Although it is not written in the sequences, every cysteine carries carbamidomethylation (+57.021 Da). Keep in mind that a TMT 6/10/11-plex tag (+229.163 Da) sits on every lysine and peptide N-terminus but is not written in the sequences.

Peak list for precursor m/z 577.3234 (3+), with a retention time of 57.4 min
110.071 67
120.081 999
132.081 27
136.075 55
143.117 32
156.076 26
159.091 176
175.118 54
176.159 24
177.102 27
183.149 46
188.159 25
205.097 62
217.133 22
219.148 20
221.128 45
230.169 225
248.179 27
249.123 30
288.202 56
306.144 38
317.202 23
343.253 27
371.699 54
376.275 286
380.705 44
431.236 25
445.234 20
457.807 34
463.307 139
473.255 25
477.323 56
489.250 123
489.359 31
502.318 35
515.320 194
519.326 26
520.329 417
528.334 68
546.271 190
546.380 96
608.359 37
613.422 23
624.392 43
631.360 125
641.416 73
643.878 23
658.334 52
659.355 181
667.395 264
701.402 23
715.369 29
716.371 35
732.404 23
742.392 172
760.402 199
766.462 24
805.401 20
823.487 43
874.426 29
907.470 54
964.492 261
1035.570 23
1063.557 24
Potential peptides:
#1 SGDGITFGVFGSK (prob. 0.99)
Modified residues: only the fixed ones | Formula: C73[13C]8H126N16[15N]2O23 | Precursor mass error: +1.8 ppm | Intensity explained: 70% | Bonds covered: 11 of 12 | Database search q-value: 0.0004 | Taxon: Homo sapiens | Neutral mass: 1728.948 Da | Order not fixed by the main ion series: G2-D3
Matched peaks: imm(F) 120.08 | y3 520.33 | y1 376.28 | y4 667.40 | b8 964.49 | tag ion 230.17 | b6 760.40 | b4 546.27 | b5 659.36 | b6-H2O 742.39 | y2 463.31 | a5 631.36 | b3 489.25 | internal FG 205.10 | b7 907.47 | internal TF-CO 221.13 | y6 823.49 | internal TFG 306.14 | y3-H2O 502.32 | internal TF 249.12 | internal FG-CO 177.10 | y5 766.46 | b9 1063.56 | a6 732.40 | b1 317.20 | a9 1035.57

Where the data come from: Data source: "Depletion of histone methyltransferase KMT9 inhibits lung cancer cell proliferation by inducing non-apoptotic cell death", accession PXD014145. The sample derives from Homo sapiens. Sample conditions: strain: A549; material: cells; time: 3 days after transfection; medium: DMEM with 10% fetal calf serum; mixed conditions: siControl and siKMT9alpha knock-down, 4 replicates each. Proteins were digested with trypsin. Instrument and fragmentation method: Q Exactive, HCD.